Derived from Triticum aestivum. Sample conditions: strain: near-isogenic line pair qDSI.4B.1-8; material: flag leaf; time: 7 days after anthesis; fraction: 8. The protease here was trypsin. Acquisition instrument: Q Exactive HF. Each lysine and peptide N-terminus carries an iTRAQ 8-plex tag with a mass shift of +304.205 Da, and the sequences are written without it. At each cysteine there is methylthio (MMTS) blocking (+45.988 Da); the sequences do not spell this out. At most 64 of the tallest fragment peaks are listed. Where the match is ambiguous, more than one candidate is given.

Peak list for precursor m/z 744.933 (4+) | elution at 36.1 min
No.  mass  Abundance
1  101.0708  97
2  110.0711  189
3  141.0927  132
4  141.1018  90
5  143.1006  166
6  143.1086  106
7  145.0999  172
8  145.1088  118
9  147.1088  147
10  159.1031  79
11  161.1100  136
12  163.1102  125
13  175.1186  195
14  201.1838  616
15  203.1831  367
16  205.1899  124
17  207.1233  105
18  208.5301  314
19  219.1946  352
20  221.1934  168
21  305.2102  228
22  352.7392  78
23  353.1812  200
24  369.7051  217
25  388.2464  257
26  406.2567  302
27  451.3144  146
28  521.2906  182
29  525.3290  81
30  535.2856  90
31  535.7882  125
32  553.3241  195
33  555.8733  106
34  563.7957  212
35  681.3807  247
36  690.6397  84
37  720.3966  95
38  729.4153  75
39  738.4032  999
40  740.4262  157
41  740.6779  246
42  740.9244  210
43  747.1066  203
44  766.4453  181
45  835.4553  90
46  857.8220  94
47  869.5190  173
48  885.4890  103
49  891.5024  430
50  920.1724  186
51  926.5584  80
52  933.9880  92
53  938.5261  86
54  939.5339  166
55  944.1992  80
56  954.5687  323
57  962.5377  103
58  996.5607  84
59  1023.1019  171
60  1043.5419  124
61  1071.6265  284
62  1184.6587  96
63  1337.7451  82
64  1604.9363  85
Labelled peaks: 451.3144 [y1 +K], 555.8733 [y4(2+) +KLN], 869.5190 [y9(2+)], 954.5687 [y11(2+) +GI], 1023.1019 [y12(2+) +H], 1071.6265 [y13(2+) +P], 747.1066 [y14(3+) +P], 857.8220 [y17(3+) +FQG], 406.2567 [b1 +T], 553.3241 [b2 +F], 681.3807 [b3 +Q], 738.4032 [b4 +G], 835.4553 [b5 +P], 535.2856 [b7(2+) +PH], 563.7957 [b8(2+) +G], 933.9880 [b14(2+)], 720.3966 [b4-H2O], 525.3290 [a2], 740.4262 [precursor-H2O(4+)], 740.6779 [precursor-NH3(4+)], 101.0708 [immonium Q], 110.0711 [immonium H], 305.2102 [whole tag], 740.9244 [precursor-NH3(4+)+i]
Assignment: TFQGPPHGIQVERDKLNK, probability 99%
PTMs: only the fixed ones | Theoretical neutral mass: 2975.7073 Da | Share of listed intensity explained: 43% | Backbone bonds with an ion: 11 of 17 | Order taken from the database: Q10-D14, K15-N17